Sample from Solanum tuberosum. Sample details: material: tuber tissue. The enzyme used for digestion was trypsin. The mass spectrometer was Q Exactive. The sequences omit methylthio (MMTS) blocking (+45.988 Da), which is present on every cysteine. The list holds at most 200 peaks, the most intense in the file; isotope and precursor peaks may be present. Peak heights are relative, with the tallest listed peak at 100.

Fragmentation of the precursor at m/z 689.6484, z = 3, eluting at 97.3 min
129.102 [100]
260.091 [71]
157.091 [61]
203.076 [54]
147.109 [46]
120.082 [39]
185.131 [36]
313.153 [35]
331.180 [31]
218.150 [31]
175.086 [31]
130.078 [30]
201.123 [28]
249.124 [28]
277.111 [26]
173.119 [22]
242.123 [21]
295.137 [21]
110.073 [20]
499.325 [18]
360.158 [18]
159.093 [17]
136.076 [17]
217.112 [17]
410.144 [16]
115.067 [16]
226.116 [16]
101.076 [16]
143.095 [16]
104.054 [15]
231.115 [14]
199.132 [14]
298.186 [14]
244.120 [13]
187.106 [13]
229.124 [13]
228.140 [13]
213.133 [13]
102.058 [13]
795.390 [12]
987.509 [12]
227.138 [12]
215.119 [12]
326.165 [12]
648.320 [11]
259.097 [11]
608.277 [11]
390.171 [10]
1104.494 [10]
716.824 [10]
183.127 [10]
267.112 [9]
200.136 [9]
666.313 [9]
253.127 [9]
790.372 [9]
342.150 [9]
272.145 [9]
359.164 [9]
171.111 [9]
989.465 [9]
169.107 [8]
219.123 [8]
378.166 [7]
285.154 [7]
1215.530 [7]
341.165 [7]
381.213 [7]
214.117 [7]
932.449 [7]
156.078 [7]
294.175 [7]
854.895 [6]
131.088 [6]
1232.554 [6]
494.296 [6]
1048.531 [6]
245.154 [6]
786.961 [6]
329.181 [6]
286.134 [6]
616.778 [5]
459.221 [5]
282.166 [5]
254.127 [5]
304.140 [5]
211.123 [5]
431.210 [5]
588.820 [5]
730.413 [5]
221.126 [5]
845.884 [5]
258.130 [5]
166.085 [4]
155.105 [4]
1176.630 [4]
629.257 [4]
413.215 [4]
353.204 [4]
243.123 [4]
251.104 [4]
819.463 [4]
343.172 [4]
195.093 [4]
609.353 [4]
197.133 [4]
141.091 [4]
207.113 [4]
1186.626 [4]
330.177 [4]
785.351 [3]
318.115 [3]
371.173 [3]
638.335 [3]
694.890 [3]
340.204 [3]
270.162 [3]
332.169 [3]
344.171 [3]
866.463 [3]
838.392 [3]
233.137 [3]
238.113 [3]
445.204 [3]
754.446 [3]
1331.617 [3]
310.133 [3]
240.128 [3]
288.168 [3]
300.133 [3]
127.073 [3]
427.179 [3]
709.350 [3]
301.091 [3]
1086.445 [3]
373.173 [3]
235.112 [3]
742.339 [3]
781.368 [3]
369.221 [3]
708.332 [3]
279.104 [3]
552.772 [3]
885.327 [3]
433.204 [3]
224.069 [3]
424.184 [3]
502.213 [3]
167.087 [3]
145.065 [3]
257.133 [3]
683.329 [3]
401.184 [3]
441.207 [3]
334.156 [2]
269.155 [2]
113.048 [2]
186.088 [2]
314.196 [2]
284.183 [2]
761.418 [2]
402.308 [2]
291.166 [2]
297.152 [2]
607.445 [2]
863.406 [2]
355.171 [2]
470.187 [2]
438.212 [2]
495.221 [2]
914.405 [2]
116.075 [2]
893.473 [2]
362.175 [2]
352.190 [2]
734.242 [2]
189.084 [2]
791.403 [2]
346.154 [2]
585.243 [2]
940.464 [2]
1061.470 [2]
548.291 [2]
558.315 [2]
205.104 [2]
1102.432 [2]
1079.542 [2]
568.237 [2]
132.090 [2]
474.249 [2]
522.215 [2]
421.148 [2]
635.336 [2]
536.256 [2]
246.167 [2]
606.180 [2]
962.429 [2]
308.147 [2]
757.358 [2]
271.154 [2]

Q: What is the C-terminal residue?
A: K, that is, lysine.

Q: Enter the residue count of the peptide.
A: It has 19 residues.

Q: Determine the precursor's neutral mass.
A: 2065.923 Da. Working: subtract the proton mass 1.00728 from the m/z, then multiply by 3.

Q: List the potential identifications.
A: SDGVEFTVQDGHFCPALAK
Posterior probability: 0.99

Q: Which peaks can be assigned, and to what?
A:
| m/z | ion |
|---|---|
| 110.073 | immonium H |
| 120.082 | immonium F |
| 129.102 | y1-H2O |
| 201.123 | y2-NH3 |
| 218.150 | y2 |
| 260.091 | b3 |
| 329.181 | int TVQ |
| 360.158 | int EFT-H2O |
| 378.166 | int EFT |
| 433.204 | int GVEF |
| 470.187 | b5-H2O |
| 499.325 | y5 |
| 616.778 | y11^2 |
| 648.320 | y6 |
| 666.313 | y12^2 |
| 708.332 | y13-NH3^2 |
| 781.368 | y14-H2O^2 |
| 790.372 | y14^2 |
| 795.390 | y7 |
| 845.884 | y15-H2O^2 |
| 854.895 | y15^2 |
| 932.449 | y8 |
| 989.465 | y9 |
| 1104.494 | y10 |
| 1215.530 | y11-NH3 |
| 1232.554 | y11 |
| 1331.617 | y12 |